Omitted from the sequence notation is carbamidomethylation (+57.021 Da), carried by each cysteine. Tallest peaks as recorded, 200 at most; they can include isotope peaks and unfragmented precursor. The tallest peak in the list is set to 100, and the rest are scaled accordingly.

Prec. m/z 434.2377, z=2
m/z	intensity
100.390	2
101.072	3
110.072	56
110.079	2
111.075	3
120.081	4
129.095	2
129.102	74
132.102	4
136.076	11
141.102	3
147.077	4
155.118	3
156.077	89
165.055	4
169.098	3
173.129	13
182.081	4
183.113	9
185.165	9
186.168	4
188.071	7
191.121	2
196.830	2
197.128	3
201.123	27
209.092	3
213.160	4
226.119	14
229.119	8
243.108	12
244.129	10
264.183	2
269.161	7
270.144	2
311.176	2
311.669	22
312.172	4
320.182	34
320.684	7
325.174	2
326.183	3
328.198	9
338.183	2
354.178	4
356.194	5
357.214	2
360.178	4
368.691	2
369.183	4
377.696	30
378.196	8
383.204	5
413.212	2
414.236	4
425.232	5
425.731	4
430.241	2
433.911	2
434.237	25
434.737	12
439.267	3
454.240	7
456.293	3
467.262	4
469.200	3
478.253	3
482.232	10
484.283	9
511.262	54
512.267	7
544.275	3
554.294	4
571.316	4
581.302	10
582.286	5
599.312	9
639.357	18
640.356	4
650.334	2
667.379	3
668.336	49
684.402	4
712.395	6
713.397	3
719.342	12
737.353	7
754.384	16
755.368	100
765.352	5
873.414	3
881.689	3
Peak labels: 156.077 (y1); 110.072 (imm H); 511.262 (y5); 320.182 (y6(2+)); 377.696 (y7(2+)); 201.123 (a2); 434.237 (p(2+)); 311.669 (y6-17(2+)); 639.357 (y6); 754.384 (y7); 243.108 (internal-GAN); 434.737 (p(2+)+i); 244.129 (internal-DK); 581.302 (b6-18); 599.312 (b6); 229.119 (b2); 378.196 (y7(2+)+i); 512.267 (y5+i); 454.240 (y4); 320.684 (y6(2+)+i); 737.353 (y7-17); 269.161 (y2); 712.395 (b7); 425.232 (p-18(2+)); 582.286 (b6-17); 383.204 (y3); 356.194 (internal-GANI); 312.172 (y6-17(2+)+i); 640.356 (y6+i); 684.402 (a7); 467.262 (b5-18); 425.731 (p-18(2+)+i); 414.236 (b4); 571.316 (a6); 369.183 (y7-17(2+)); 111.075 (imm H+i); 713.397 (b7+i); 357.214 (b3); 368.691 (y7-18(2+))
Sequence: LDKGANIH - 0.99
Calculated monoisotopic mass: 866.4610 Da
Precursor mass error: -0.2 ppm
Cleavages seen: 7 of 7
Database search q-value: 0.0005
From protein: Ankyrin-2 (ANK2, Q01484)
Taxon: Homo sapiens
Observed mass: 866.461 Da
Termini: one end was not made by the enzyme
Residues whose order the peaks leave open: none

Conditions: Sample origin: Homo sapiens. The proteins had been digested by chymotrypsin. Data were collected with HCD fragmentation on Q Exactive Plus.